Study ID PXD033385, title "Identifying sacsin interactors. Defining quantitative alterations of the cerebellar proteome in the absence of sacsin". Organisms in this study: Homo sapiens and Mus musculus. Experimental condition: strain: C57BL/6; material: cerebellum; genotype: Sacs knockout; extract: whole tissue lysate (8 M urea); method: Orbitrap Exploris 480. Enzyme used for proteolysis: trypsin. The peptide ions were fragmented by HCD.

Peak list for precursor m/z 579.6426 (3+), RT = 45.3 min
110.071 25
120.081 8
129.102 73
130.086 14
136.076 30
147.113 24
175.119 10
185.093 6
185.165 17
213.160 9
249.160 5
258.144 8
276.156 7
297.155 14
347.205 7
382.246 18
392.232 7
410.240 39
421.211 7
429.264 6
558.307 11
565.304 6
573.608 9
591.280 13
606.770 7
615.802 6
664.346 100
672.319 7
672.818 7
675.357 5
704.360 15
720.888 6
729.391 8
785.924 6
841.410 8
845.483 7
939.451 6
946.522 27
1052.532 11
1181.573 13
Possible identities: {"(-17.03)-QGKIPDEELRQALEK": "highly likely, 90%"}
Chemical formula: C75H125N21O26
Calculated monoisotopic mass: 1735.9105 Da
Precursor mass error: -2.6 ppm
Explained intensity: 54%
Backbone bonds with an ion: 6 of 14
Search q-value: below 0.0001
Matched peaks: y11^2 = 664.346 | y1-H2O = 129.102 | b4 = 410.240 | y1 = 147.113 | a4 = 382.246 | y1-NH3 = 130.086 | b3 = 297.155 | y9^2 = 558.307 | y2-H2O = 258.144 | y2 = 276.156 | b4-H2O = 392.232 | y12^2 = 720.888 | y7^2 = 429.264